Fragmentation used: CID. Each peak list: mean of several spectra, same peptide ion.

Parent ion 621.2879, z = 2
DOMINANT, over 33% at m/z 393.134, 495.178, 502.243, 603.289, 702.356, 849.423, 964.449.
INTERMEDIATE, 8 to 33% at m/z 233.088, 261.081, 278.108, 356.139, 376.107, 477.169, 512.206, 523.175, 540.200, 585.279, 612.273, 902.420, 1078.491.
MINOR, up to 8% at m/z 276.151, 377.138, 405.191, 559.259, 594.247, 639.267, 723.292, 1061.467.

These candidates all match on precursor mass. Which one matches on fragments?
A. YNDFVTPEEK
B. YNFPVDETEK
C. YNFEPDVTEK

Pick A, YNDFVTPEEK. Matched b and y ions per candidate: 12 for A, 4 for B and 4 for C.

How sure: near certain, 99%
Explained peaks:
y2 +EK: 276.151
y3 +E: 405.191
y4 +P: 502.243
y5 +T: 603.289
y6 +V: 702.356
y7 +F: 849.423
y8 +D: 964.449
y9 +N: 1078.491
b2 +YN: 278.108
b3 +D: 393.134
b4 +F: 540.200
b5 +V: 639.267
y5-H2O: 585.279
y9-NH3: 1061.467
b2-NH3: 261.081
b3-NH3: 376.107
b4-NH3: 523.175
b6-NH3: 723.292
a4: 512.206
precursor-H2O(2+): 612.273
int. PEE: 356.139
int. NDF: 377.138